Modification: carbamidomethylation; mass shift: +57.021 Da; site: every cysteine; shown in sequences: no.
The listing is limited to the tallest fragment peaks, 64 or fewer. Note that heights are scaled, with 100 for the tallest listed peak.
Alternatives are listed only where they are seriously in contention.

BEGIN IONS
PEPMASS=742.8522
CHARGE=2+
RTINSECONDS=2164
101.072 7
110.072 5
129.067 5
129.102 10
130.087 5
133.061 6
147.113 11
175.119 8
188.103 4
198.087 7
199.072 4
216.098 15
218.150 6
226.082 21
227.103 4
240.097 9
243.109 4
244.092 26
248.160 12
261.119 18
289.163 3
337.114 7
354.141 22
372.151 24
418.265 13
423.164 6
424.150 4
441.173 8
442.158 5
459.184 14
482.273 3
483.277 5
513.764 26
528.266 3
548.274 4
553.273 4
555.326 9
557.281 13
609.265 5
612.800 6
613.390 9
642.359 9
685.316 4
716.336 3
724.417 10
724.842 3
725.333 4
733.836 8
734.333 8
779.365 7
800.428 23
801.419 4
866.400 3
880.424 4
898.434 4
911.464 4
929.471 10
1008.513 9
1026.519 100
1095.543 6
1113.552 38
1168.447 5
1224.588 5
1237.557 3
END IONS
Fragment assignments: 147.113 (y1 +K) | 248.160 (y2 +T) | 418.265 (y4 +GL) | 555.326 (y5 +H) | 642.359 (y6 +S) | 800.428 (y8 +GT) | 929.471 (y9 +E) | 1026.519 (y10 +P) | 513.764 (y10^2+) | 1113.552 (y11 +S) | 557.281 (y11^2+) | 244.092 (b2 +[Formyl]-SQ) | 372.151 (b3 +Q) | 459.184 (b4 +S) | 129.102 (y1-H2O) | 130.087 (y1-NH3) | 911.464 (y9-H2O) | 1008.513 (y10-H2O) | 1095.543 (y11-H2O) | 548.274 (y11-H2O^2+) | 1224.588 (y12-NH3) | 612.800 (y12-NH3^2+) | 226.082 (b2-H2O) | 354.141 (b3-H2O) | 441.173 (b4-H2O) | 442.158 (b4-NH3) | 216.098 (a2) | 734.333 (parent-NH3^2+) | 227.103 (PE internal) | 609.265 (PEGTSH internal) | 101.072 (imm. Q) | 110.072 (imm. H)
What it could be:
* [Formyl]-SQQSPEGTSHGLTK (confidence 0.85)
Mods: formylation on the N-terminus
Chemical formula: C60H97N19O25
Protein match: ATP-binding cassette sub-family C member 2 (Abcc2, Q8VI47)
Location: 263-276
Protein's organism: Mus musculus
Order not fixed by the main ion series: S1-Q2, G7-T8, G11-L12

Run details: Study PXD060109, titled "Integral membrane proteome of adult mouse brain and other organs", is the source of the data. Sample species: Mus musculus. The sample: genotype: wild type; material: kidney; extract: integral membrane fraction (carbonate-extracted); time: adult. Protein cleavage by trypsin.